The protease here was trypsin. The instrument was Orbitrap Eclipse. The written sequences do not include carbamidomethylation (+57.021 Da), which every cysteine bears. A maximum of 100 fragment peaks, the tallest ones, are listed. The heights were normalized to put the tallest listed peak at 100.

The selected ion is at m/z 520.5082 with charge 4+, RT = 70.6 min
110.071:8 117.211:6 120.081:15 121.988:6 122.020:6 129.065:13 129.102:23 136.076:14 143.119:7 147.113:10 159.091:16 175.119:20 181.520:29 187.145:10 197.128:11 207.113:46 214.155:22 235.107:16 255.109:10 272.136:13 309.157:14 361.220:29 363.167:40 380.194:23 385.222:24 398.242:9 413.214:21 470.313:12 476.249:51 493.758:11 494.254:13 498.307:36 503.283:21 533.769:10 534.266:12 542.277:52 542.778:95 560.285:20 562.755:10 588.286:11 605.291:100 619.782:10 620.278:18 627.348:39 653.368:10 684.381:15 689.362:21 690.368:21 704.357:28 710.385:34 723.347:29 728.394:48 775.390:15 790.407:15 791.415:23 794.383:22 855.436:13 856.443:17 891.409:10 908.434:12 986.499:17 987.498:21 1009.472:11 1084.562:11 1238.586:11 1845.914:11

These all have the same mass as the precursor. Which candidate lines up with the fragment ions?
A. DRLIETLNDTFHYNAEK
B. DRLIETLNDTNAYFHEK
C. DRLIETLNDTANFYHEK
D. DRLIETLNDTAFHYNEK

B, that is, DRLIETLNDTNAYFHEK. Totals of matched b and y ions: 10 for A, 15 for B, 13 for C and 10 for D.

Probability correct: 0.99
Ions assigned: 542.277 y4-H2O | 728.394 b6 | 207.113 y3^2 | 627.348 b5 | 498.307 b4 | 710.385 b6-H2O | 723.347 y5 | 385.222 b3 | 129.102 y1-H2O | 794.383 y6 | 413.214 y3 | 560.285 y4 | 120.081 Imm-F | 136.076 Imm-Y | 272.136 b2 | 908.434 y7 | 470.313 a4 | 1009.472 y8 | 619.782 y10^2 | 562.755 y9^2 | 147.113 y1 | 255.109 b2-NH3 | 891.409 y7-NH3 | 110.071 Imm-H
Probably mixed in: SFQLPPNAVEDSVR (3+), giving 175.119 y1 | 235.107 b2 | 361.220 y3 | 363.167 b3 | 476.249 b4 | 605.291 y5 | 704.357 y6 | 855.436 b8 | 986.499 y9